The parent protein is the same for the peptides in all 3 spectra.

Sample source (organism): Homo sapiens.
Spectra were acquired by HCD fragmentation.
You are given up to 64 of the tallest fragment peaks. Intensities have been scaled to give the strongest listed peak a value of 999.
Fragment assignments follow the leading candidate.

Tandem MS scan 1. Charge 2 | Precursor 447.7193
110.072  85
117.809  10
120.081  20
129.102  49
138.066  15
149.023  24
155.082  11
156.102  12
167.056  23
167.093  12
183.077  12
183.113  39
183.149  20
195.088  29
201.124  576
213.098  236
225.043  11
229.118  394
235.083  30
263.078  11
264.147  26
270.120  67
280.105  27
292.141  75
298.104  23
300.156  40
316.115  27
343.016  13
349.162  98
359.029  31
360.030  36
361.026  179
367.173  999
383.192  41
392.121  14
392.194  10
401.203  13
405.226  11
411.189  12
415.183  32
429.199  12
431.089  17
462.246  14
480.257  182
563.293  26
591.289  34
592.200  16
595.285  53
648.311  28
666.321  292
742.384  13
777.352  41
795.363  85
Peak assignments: {"110.072": "imm(H)", "155.082": "internal PG", "195.088": "y2-H2O", "201.124": "a2", "213.098": "y2", "229.118": "b2", "270.120": "y3", "292.141": "internal PGH", "298.104": "internal EAD-H2O", "300.156": "b3", "316.115": "internal EAD", "349.162": "y4-H2O", "367.173": "y4", "383.192": "internal DIPG", "401.203": "b8-H2O(2+)", "405.226": "internal IPGH", "415.183": "b4", "429.199": "internal EADI", "480.257": "y5", "595.285": "y6", "648.311": "y7-H2O", "666.321": "y7", "777.352": "y8-H2O", "795.363": "y8"}
Peptide call: VEADIPGHG
ID confidence: 99%

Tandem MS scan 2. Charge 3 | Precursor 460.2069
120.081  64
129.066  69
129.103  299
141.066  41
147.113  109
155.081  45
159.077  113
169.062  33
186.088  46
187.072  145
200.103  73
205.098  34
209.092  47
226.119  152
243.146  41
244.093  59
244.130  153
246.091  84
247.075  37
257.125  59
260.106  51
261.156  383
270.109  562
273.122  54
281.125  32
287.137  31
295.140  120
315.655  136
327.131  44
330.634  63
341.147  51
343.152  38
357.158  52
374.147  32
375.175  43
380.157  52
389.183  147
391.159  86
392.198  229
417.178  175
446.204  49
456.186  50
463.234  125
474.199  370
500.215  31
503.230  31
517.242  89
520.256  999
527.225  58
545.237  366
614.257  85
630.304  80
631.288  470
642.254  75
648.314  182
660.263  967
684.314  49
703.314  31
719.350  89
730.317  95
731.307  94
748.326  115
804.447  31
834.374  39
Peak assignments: {"120.081": "imm(F)", "129.066": "internal GA", "129.103": "y1-H2O", "147.113": "y1", "155.081": "b2", "159.077": "internal AD-CO", "186.088": "internal QG", "187.072": "internal AD", "200.103": "internal AQ", "205.098": "internal FG", "243.146": "y2-H2O", "244.093": "internal GAD", "244.130": "y2-NH3", "246.091": "internal MN", "257.125": "internal AQG", "260.106": "internal GAM", "261.156": "y2", "270.109": "b3", "374.147": "internal GAMN", "389.183": "a4", "391.159": "internal DFGA", "392.198": "y3", "417.178": "b4", "446.204": "y4-NH3", "456.186": "b5-H2O", "463.234": "y4", "474.199": "b5", "503.230": "y5-NH3", "517.242": "a6", "520.256": "y5", "527.225": "b6-H2O", "545.237": "b6", "631.288": "y6-NH3", "642.254": "b7-H2O", "648.314": "y6", "660.263": "b7", "719.350": "y7", "731.307": "b8", "834.374": "y8"}
Peptide call: PGDFGADAQGAMNK
ID confidence: 99%

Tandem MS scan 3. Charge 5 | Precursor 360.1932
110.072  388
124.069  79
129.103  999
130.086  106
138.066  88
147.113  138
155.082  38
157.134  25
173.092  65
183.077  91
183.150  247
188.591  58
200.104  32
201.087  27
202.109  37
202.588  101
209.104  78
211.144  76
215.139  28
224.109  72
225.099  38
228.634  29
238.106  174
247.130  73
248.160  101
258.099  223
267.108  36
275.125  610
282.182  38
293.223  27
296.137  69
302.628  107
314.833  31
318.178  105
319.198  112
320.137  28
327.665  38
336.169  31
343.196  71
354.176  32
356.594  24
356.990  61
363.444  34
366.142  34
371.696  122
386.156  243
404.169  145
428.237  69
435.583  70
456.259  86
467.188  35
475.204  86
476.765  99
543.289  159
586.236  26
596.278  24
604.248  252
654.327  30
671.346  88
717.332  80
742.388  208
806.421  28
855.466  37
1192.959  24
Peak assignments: {"110.072": "imm(H)", "129.103": "y1-H2O", "130.086": "y1-NH3", "138.066": "b2(2+)", "147.113": "y1", "155.082": "internal AT-H2O", "173.092": "internal AT", "183.077": "internal EA-H2O", "183.150": "internal PL-CO", "200.104": "internal AQ", "201.087": "internal EA", "202.588": "b3(2+)", "209.104": "internal HA", "211.144": "internal PL", "225.099": "internal SH", "228.634": "y4(2+)", "238.106": "b4(2+)", "247.130": "a2", "248.160": "y2", "267.108": "internal HE", "275.125": "b2", "282.182": "internal PLA", "296.137": "internal SHA", "302.628": "b5(2+)", "314.833": "b8(3+)", "318.178": "y9(3+)", "319.198": "y3", "327.665": "y6-NH3(2+)", "356.594": "prec-H2O(5+)", "371.696": "y7(2+)", "386.156": "b3-H2O", "404.169": "b3", "428.237": "y8(2+)", "456.259": "y4", "467.188": "internal HEAE", "475.204": "b4", "476.765": "y9(2+)", "543.289": "y5", "586.236": "b5-H2O", "604.248": "b5", "654.327": "y6-NH3", "671.346": "y6", "717.332": "b6", "742.388": "y7", "855.466": "y8"}
Peptide call: HHEAEIKPLAQSHATK
ID confidence: 99%

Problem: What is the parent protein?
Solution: Myoglobin (MB, P02144).

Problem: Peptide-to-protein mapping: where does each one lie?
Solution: VEADIPGHG (18-26), HHEAEIKPLAQSHATK (82-97), PGDFGADAQGAMNK (121-134).

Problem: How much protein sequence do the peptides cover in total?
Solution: The peptides cover 39 of the 154 residues, i.e. 25%.